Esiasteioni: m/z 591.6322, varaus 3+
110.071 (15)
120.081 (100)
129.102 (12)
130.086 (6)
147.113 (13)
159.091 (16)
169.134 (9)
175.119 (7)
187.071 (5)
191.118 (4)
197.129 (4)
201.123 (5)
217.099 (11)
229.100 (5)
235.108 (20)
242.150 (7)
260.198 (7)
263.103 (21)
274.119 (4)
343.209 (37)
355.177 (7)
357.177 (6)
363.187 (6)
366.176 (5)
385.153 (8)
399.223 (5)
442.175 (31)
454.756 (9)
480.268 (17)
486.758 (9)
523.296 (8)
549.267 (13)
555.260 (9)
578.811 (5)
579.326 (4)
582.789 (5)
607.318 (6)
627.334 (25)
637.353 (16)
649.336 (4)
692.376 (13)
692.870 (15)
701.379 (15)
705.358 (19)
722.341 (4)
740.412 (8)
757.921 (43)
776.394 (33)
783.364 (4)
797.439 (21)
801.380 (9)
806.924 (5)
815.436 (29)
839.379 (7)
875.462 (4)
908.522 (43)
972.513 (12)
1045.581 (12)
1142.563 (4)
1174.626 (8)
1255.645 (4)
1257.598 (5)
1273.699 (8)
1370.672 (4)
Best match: VSWLGEEPVAGVWSEK (prob. 0.90)
Modified residues: none
Chemical formula: C82H121N19O25
Theoretical neutral mass: 1771.8781 Da
Precursor mass error: -1.9 ppm
Bond coverage: 7 of 15
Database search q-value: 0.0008
Protein match: Glutamate-rich WD repeat-containing protein 1 (GRWD1, Q9BQ67)
Order taken from the database: V1-E7, G11-V12, S14-E15
Identified fragments: y1-H2O = 129.102 | y1-NH3 = 130.086 | y1 = 147.113 | imm. W = 159.091 | b3-H2O = 355.177 | y3 = 363.187 | y9++ = 486.758 | y4 = 549.267 | y6 = 705.358 | y7 = 776.394 | b7-H2O = 783.364 | b7 = 801.380 | y8 = 875.462 | y9 = 972.513

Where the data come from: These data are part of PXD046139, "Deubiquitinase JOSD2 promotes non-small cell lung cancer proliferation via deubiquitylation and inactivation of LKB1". Species sampled: Homo sapiens. The digest was prepared with trypsin. The spectra come from Q Exactive Plus, and fragmentation was by HCD.